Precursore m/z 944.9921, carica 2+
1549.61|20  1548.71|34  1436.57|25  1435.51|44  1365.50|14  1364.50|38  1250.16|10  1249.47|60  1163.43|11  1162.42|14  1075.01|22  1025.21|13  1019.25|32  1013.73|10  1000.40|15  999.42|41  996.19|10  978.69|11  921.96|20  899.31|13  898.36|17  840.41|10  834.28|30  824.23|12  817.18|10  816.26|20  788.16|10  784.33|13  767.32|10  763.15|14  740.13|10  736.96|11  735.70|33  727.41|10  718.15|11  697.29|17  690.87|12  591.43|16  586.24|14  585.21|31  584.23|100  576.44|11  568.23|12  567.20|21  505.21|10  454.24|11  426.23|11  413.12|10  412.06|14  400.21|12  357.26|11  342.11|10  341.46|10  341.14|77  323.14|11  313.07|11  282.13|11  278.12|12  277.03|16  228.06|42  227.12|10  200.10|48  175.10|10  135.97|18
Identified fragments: 175.10 = y(1)+ +R, 400.21 = y(4)+ +GPA, 584.23 = y(6)+ +PS, 697.29 = y(7)+ +L, 784.33 = y(8)+ +S, 898.36 = y(9)+ +N, 999.42 = y(10)+ +T, 1162.42 = y(11)+ +Y, 1249.47 = y(12)+ +S, 1364.50 = y(13)+ +D, 1435.51 = y(14)+ +A, 718.15 = y(14)++, 1548.71 = y(15)+ +L, 228.06 = b(2)+ +NL, 341.14 = b(3)+ +L, 454.24 = b(4)+ +L, 727.41 = b(7)+ +ADS, 567.20 = y(6)-NH3+, 767.32 = y(8)-NH3+, 323.14 = b(3)-H2O+, 200.10 = a(2)+, 313.07 = a(3)+, 426.23 = a(4)+, 135.97 = Imm-Y, 585.21 = y(6)+ isotope, 1000.40 = y(10)+ isotope, 1163.43 = y(11)+ isotope, 1365.50 = y(13)+ isotope, 1436.57 = y(14)+ isotope, 1549.61 = y(15)+ isotope
First choice: NLLLADSYTNSLPSGPAR
Confidence in the match: 0.99
Elemental formula: C82H133N23O28; Precursor mass error: +0.3 ppm; Share of listed intensity explained: 63%; Backbone bonds with an ion: 13 of 17; Protein: Farnesyl-diphosphate farnesyltransferase (Tery_2043, Q113N9); Residues: 217-234; Precursor neutral mass: 1887.970 Da; Residues whose order the peaks leave open: N1-L2, P13-S14, G15-A17

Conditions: Source species: Trichodesmium erythraeum IMS101. Sample conditions: strain: IMS101. The protease here was trypsin. Measurements were performed with Orbitrap Fusion as the instrument. Fragment tolerance: 0.5 m/z.